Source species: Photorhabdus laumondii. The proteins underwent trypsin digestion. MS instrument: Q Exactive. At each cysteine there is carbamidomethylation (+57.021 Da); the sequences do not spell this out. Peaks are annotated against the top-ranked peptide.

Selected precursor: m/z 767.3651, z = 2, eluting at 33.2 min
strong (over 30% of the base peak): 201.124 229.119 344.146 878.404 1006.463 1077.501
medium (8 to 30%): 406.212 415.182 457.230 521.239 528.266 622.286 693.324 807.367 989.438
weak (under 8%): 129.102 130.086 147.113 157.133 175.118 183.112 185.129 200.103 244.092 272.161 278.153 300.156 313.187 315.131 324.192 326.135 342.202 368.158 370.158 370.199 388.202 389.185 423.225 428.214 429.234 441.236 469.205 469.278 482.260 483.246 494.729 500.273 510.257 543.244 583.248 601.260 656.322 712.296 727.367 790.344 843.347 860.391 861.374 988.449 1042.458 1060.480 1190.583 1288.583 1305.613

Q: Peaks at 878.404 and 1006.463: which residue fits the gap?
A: The step is 128.059; glutamine (Q) has residue mass 128.059 and matches it.

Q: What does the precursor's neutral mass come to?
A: First m/z − 1.00728, then × 2: 1532.716 Da.

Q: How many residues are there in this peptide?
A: Residue count: 14.

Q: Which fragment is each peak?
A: 147.113 [y1 +K], 278.153 [y2 +M], 406.212 [y3 +Q], 521.239 [y4 +D], 622.286 [y5 +T], 693.324 [y6 +A], 807.367 [y7 +N], 878.404 [y8 +A], 1006.463 [y9 +Q], 1077.501 [y10 +A], 1190.583 [y11 +L], 1305.613 [y12 +D], 229.119 [b2 +DL], 344.146 [b3 +D], 457.230 [b4 +L], 528.266 [b5 +A], 656.322 [b6 +Q], 727.367 [b7 +A], 129.102 [y1-H2O], 130.086 [y1-NH3], 388.202 [y3-H2O], 389.185 [y3-NH3], 790.344 [y7-NH3], 860.391 [y8-H2O], 861.374 [y8-NH3], 988.449 [y9-H2O], 989.438 [y9-NH3], 494.729 [y9-H2O²⁺], 1060.480 [y10-NH3], 1288.583 [y12-NH3], 326.135 [b3-H2O], 510.257 [b5-H2O], 201.124 [a2], 429.234 [a4], 500.273 [a5], 157.133 [int(LA-CO)], 185.129 [int(LA)], 200.103 [int(AQ)], 244.092 [int(DQ)], 300.156 [int(DLA)], 313.187 [int(LAQ)], 342.202 [int(LDL)], 428.214 [int(DLAQ)]

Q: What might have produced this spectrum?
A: DLDLAQANATDQMK
How sure: firm, 99%

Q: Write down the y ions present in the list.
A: y1, y2, y3, y4, y5, y6, y7, y8, y9, y10, y11 and y12.

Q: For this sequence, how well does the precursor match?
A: The calculated value is m/z 767.3643, and the resulting error is +1.0 ppm.

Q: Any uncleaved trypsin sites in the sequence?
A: The peptide contains none.